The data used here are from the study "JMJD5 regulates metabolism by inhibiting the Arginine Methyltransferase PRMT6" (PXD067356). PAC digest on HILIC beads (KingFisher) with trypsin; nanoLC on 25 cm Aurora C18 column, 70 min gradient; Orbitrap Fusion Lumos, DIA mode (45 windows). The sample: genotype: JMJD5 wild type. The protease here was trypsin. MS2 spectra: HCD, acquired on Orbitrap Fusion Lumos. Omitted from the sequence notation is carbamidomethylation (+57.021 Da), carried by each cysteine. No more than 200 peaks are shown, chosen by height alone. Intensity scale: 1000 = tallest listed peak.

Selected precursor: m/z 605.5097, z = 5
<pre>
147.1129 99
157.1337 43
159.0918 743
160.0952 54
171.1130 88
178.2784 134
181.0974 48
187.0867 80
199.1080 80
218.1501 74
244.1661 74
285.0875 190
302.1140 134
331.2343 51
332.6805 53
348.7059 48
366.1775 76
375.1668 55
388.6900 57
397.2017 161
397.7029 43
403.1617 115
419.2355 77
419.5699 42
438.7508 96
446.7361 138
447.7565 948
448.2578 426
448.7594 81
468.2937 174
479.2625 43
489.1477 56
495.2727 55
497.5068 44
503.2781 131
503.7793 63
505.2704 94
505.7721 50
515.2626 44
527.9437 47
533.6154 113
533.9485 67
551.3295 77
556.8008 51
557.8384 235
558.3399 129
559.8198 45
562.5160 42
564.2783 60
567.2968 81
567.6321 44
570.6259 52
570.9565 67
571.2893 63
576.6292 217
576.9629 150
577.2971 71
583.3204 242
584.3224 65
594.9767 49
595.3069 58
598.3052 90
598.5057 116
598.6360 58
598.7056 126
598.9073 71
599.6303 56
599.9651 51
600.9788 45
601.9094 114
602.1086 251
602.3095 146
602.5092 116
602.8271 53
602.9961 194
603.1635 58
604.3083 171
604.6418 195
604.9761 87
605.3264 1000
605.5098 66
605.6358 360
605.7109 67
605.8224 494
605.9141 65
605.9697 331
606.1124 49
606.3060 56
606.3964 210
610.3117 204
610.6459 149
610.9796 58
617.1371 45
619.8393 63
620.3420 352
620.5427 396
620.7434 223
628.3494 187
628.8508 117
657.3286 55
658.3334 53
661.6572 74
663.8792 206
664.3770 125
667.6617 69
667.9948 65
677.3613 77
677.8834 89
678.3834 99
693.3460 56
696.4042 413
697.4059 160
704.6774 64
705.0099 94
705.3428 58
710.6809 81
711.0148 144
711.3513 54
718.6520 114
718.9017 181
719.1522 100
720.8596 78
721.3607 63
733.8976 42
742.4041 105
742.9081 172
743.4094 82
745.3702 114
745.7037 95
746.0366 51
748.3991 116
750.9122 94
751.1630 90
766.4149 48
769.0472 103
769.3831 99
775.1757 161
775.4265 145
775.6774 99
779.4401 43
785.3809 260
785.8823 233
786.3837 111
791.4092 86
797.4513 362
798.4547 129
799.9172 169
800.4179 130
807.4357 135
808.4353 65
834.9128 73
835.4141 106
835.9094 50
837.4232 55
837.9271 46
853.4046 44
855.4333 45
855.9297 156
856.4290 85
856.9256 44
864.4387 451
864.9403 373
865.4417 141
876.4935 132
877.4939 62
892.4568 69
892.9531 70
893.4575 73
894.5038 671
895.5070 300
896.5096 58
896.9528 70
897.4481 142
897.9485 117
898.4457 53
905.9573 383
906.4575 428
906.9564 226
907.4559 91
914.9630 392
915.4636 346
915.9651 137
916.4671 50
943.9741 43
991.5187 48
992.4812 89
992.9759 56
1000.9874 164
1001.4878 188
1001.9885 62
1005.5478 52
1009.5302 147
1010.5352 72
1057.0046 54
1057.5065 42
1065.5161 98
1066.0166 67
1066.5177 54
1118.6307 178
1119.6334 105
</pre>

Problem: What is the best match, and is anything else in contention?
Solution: QIREHEVLIHVEDETWDPTLDHLAK (98%)

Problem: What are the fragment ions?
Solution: y1 (147.11), y2 (218.15), y3 (331.23), y4 (468.29), y5 (583.32), y6 (696.40), y6++ (348.71), y7 (797.45), y8 (894.50), y8++ (447.76), y9 (1009.53), y9++ (505.27), y10++ (598.31), b5++ (332.68), b6++ (397.20), b7 (892.46), b7++ (446.74), b8 (1005.55), b8++ (503.28), b9 (1118.63), b9++ (559.82), b10++ (628.35), b10+++ (419.24), b11++ (677.88), b12++ (742.40), b12+++ (495.27), b13++ (799.92), b13+++ (533.62), b14++ (864.44), b14+++ (576.63), b15++ (914.96), b15+++ (610.31), b17++ (1065.52), b17+++ (710.68), y7-H2O (779.44), y8-H2O (876.49), y8-H2O++ (438.75), y9-H2O (991.52), y17-H2O++ (1000.99), b6-NH3++ (388.69), b10-NH3++ (619.84), b12-NH3++ (733.90), b13-NH3++ (791.41), b14-H2O++ (855.43), b14-NH3++ (855.93), b15-H2O++ (905.96), b17-NH3++ (1057.00), p-H2O^5 (601.91), p-NH3^5 (602.11), p^5 (605.51), PT-CO internal (171.11), PT-H2O internal (181.10), PT internal (199.11), WD internal (302.11), HEV internal (366.18), TWD internal (403.16), HEVL internal (479.26), PTLDH internal (564.28), PTLDHL internal (677.36), imm(W) (159.09), imm(W) M+1 (160.10), b6++ M+1 (397.70), b10+++ M+1 (419.57), y8++ M+1 (448.26), y8++ M+2 (448.76), b8++ M+1 (503.78), y9++ M+1 (505.77), b13+++ M+1 (533.95), b14+++ M+1 (576.96), b14+++ M+2 (577.30), y5 M+1 (584.32), p-NH3^5 M+1 (602.31), p-NH3^5 M+2 (602.51), p^5 M+1 (605.71), p^5 M+2 (605.91), p^5 M+3 (606.11), b15+++ M+1 (610.65), b15+++ M+2 (610.98), b10++ M+1 (628.85), b11++ M+1 (678.38), y6 M+1 (697.41), b17+++ M+1 (711.01), b17+++ M+2 (711.35), b12++ M+1 (742.91), b12++ M+2 (743.41), y7 M+1 (798.45), b13++ M+1 (800.42), b14-NH3++ M+1 (856.43), b14-NH3++ M+2 (856.93), b14++ M+1 (864.94), b14++ M+2 (865.44), y8-H2O M+1 (877.49), b7 M+1 (893.46), y8 M+1 (895.51), y8 M+2 (896.51), b15-H2O++ M+1 (906.46), b15-H2O++ M+2 (906.96), b15-H2O++ M+3 (907.46), b15++ M+1 (915.46), b15++ M+2 (915.97), b15++ M+3 (916.47), y17-H2O++ M+1 (1001.49), y17-H2O++ M+2 (1001.99), y9 M+1 (1010.54), b17-NH3++ M+1 (1057.51), b17++ M+1 (1066.02), b17++ M+2 (1066.52), b9 M+1 (1119.63)

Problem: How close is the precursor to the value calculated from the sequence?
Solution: Expected m/z 605.5102; deviation -0.9 ppm.

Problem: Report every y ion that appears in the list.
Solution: y1, y2, y3, y4, y5, y6, y7, y8, y9 and y10.

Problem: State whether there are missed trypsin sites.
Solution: 1, C-terminal to R3.

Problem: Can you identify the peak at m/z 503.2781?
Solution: m/z 503.2781 is identified as b8++, representing the first 8 residues (QIREHEVL), charge 2+.